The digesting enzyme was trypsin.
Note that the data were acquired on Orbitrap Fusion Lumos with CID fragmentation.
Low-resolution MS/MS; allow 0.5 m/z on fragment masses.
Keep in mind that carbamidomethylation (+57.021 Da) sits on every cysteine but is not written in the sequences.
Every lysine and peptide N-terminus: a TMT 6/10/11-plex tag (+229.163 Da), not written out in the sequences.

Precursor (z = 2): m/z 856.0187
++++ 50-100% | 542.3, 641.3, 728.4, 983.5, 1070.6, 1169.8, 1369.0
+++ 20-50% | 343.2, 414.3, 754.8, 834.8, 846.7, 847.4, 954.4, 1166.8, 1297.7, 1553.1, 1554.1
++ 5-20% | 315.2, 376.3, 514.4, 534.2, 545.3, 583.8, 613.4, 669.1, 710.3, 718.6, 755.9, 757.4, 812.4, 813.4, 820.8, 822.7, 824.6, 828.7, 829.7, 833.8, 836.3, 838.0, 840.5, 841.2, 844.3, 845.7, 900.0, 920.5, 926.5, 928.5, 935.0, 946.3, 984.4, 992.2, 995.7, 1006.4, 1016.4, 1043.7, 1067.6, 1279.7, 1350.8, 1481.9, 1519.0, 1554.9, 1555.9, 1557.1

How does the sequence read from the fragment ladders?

Precursor neutral mass is 1710.023 Da (m/z 856.0187, charge state 2+).

In the y series, reading runs from the C-terminus and begins at water plus a proton (19.018):
y? 545.3: +526.3 = a gap that this step does not resolve
y? 757.4: +212.1 = a mass that would fit D + P, or L/I + V
y? 983.5: +226.1 = a mass that would fit E + P, or L/I + L/I
y? 1070.6: +87.1 = S
y? 1169.8: +99.2 = V
y? 1297.7: +127.9 = Q
y? 1369.0: +71.3 = A
Gap from the last y ion to MH+: 342.0 = L/I with the terminal +229.16

b ions read from the N-terminal end; the starting point is a proton (1.007):
b1 343.2: +342.2 = L/I with the terminal +229.16
b2 414.3: +71.1 = A
b3 542.3: +128.0 = Q
b4 641.3: +99.0 = V
b5 728.4: +87.1 = S
b7 954.4: +226.0 = a mass that would fit E + P, or L/I + L/I
b8 1067.6: +113.2 = L/I
b9 1166.8: +99.2 = V
b10 1279.7: +112.9 = L/I
b11 1350.8: +71.1 = A
What is left from the last b ion to MH+ less water: 342.2 = a mass that would fit R + W

So far the sequence reads LAQVS(226.0 Da)LVLA(342.2 Da), with masses in place of the unread parts. Each L may be isoleucine.

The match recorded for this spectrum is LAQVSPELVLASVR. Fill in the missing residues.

The gap of 226.0 is PE, calculated 226.095.
The gap of 342.2 is SVR, calculated 342.202.
Peptide mass: 1710.024 Da (calculated).

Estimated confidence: firm, 99%
Explained peaks: 1369.0 y13 | 1070.6 y10 | 542.3 b3 | 983.5 y9 | 1169.8 y11 | 728.4 b5 | 641.3 b4 | 847.4 precursor-H2O²⁺ | 1297.7 y12 | 343.2 b1 | 954.4 b7 | 414.3 b2 | 1166.8 b9 | 757.4 y7 | 1279.7 b10 | 1067.6 b8 | 315.2 a1 | 1350.8 b11 | 613.4 a4 | 514.4 a3 | 710.3 b5-H2O | 545.3 y5 | 984.4 y9 iso1 | 926.5 a7